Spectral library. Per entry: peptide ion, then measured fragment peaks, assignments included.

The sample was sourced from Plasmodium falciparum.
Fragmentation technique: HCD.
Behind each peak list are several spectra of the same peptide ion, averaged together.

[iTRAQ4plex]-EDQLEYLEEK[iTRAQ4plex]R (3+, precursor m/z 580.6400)
(110.071, 160)
(133.061, 165)
(136.076, 885) = immonium Y
(145.109, 685) = intact tag
(175.119, 656) = y1
(214.155, 116)
(224.162, 620) = y2(2+)
(227.066, 149)
(228.182, 106)
(243.134, 132) = int(LE)
(244.093, 319) = int(DQ)
(246.157, 252) = a1
(249.160, 109)
(274.152, 259) = b1
(288.683, 211) = y3(2+)
(291.215, 241)
(303.214, 123)
(348.236, 234)
(355.125, 164)
(373.135, 151)
(389.179, 651) = b2
(402.247, 138) = int(EK[iTRAQ4plex])
(406.206, 212)
(409.747, 140) = y5(2+)
(447.316, 372) = y2
(489.243, 144) = a3
(491.278, 339) = y6(2+)
(517.238, 1000) = b3
(576.357, 219) = y3
(602.327, 147) = a4
(630.322, 433) = b4
(667.860, 170) = y9-NH3(2+)
(688.377, 105) = y4-NH3
(705.402, 329) = y4
(759.365, 524) = b5
(798.406, 187)
(802.445, 124)
(818.487, 265) = y5
(981.549, 235) = y6
(1110.593, 144) = y7
Confidence: 0.99

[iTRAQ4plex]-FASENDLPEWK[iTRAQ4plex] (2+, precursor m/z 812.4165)
(136.076, 129)
(141.066, 194)
(145.107, 105) = intact tag
(169.097, 50)
(199.108, 59) = int(PE-CO)
(227.102, 119) = int(PE)
(291.215, 427) = y1
(378.247, 104)
(402.247, 93)
(414.247, 344)
(432.230, 104)
(460.267, 57) = y2-NH3
(475.290, 61)
(477.294, 767) = y2
(485.320, 64)
(487.300, 79)
(503.331, 90)
(513.315, 343)
(516.266, 71)
(531.325, 233)
(551.296, 54) = a4
(561.277, 62) = b4-H2O
(579.289, 175) = b4
(588.326, 81) = y3-H2O
(606.338, 82) = y3
(614.352, 65)
(630.394, 502)
(645.369, 433)
(693.331, 92) = b5
(701.434, 322)
(702.383, 53)
(703.388, 1000) = y4
(746.416, 69)
(769.438, 93)
(803.903, 106) = precursor-NH3(2+)
(808.358, 507) = b6
(816.474, 273) = y5
(921.444, 150) = b7
(927.525, 59)
(1027.592, 83)
Confidence: 0.99

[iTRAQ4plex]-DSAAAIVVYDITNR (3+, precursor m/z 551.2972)
(102.055, 63)
(110.072, 58)
(129.103, 48)
(133.044, 48)
(136.076, 335) = immonium Y
(145.109, 50) = intact tag
(147.114, 44)
(159.092, 35)
(166.087, 34)
(171.150, 61)
(175.120, 142) = y1
(179.049, 161)
(201.124, 49)
(235.145, 59)
(272.137, 63) = y2-NH3
(279.099, 48) = int(YD)
(289.163, 45) = y2
(291.216, 180)
(319.250, 37)
(348.238, 44)
(373.185, 53) = y3-NH3
(378.168, 45) = int(VYD)
(390.212, 146) = y3
(404.301, 51)
(418.208, 124) = b3
(430.244, 32)
(486.273, 46) = y4-NH3
(489.245, 414) = b4
(501.282, 46)
(503.296, 360) = y4
(532.288, 47) = a5
(558.279, 52)
(560.283, 1000) = b5
(618.324, 288) = y5
(645.374, 41) = a6
(673.368, 423) = b6
(772.437, 110) = b7
(781.388, 367) = y6
(880.457, 186) = y7
(979.526, 51) = y8
Confidence: 0.99

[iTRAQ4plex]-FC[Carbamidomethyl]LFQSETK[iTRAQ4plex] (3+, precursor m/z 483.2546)
(101.071, 127) = immonium Q
(102.055, 81) = immonium E
(110.072, 144)
(129.103, 100)
(130.066, 61)
(130.087, 68)
(136.076, 189)
(143.119, 100)
(145.109, 306) = intact tag
(147.114, 80)
(159.092, 315)
(171.077, 52)
(173.129, 56)
(175.120, 54)
(228.183, 70)
(258.195, 69)
(291.216, 1000) = y1
(292.180, 77) = b1
(361.204, 54)
(392.265, 385) = y2
(404.302, 210)
(430.245, 241)
(451.249, 69)
(452.212, 401) = b2
(474.287, 111)
(475.230, 86)
(503.299, 84) = y3-H2O
(504.301, 88)
(518.346, 53)
(521.309, 59) = y3
(537.302, 95) = a3
(543.330, 54)
(565.296, 313) = b3
(594.304, 60)
(595.307, 66)
(600.352, 193)
(608.342, 165) = y4
(622.300, 66)
(623.303, 75)
(712.366, 56) = b4
Confidence: 0.99

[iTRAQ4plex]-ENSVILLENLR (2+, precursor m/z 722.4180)
(102.055, 147) = immonium E
(110.072, 498)
(129.103, 328)
(136.076, 407)
(143.118, 141)
(145.109, 699) = intact tag
(147.113, 269)
(158.093, 148) = y1-NH3
(166.062, 234)
(175.119, 783) = y1
(226.120, 210)
(227.176, 141) = int(IL)
(228.135, 139) = int(NL)
(246.158, 587) = a1
(271.177, 135) = y2-NH3
(274.153, 690) = b1
(288.204, 280) = y2
(291.216, 621)
(357.178, 147) = int(LEN)
(385.221, 208) = y3-NH3
(388.197, 318) = b2
(402.247, 528) = y3
(447.234, 282) = a3
(457.218, 795) = b3-H2O
(475.229, 696) = b3
(531.291, 273) = y4
(546.303, 297) = a4
(556.287, 753) = b4-H2O
(574.298, 626) = b4
(644.375, 428) = y5
(687.383, 647) = b5
(713.416, 190) = precursor-H2O(2+)
(713.911, 268) = precursor-NH3(2+)
(757.460, 736) = y6
(800.468, 303) = b6
(870.545, 1000) = y7
(969.613, 344) = y8
(1056.645, 376) = y9
(1170.688, 642) = y10
(1299.733, 759)
Confidence: 0.99